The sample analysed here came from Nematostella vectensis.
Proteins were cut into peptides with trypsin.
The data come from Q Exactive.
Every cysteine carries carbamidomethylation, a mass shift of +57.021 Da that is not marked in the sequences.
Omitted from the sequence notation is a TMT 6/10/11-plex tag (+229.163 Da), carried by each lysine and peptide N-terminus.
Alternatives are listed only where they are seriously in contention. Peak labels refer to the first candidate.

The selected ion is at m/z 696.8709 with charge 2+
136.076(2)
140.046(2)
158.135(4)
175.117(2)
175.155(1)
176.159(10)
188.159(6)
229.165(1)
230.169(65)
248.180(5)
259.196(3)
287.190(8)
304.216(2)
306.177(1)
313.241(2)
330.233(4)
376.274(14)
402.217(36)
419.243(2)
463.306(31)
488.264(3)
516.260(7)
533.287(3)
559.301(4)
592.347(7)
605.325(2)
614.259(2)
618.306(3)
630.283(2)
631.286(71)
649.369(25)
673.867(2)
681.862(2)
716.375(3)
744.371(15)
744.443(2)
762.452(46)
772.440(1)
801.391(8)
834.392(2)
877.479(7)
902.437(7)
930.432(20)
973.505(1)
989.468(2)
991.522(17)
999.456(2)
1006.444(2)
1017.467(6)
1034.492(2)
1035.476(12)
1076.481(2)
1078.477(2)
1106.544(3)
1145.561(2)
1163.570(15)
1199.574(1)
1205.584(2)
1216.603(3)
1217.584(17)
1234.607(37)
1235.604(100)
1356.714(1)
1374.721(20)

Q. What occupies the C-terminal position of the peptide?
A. Lysine (K)

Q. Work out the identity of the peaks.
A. b4+ 631.286, whole tag 230.169, y5+ 762.452, b2+ 402.217, y2+ 463.306, y4+ 649.369, b7+ 930.432, y7+ 991.522, b5+ 744.371, y1+ 376.274, b6+ 801.391, b1+ 287.190, b3+ 516.260, y3+ 592.347, y6+ 877.479, a7+ 902.437, b8+ 1017.467, y8+ 1106.544, a5+ 716.375, a1+ 259.196, a3+ 488.264, a8+ 989.468, y5-H2O+ 744.443, b4-NH3+ 614.259, b8-H2O+ 999.456, y7-H2O+ 973.505

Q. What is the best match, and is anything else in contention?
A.
  GDNDLGESK	confident, 99%

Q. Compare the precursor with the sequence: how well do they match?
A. The m/z should be 696.8722 in theory, so the error is -1.8 ppm.

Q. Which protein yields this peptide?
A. Tropomyosin 3 (Q0ZDL9), residues 197 to 205.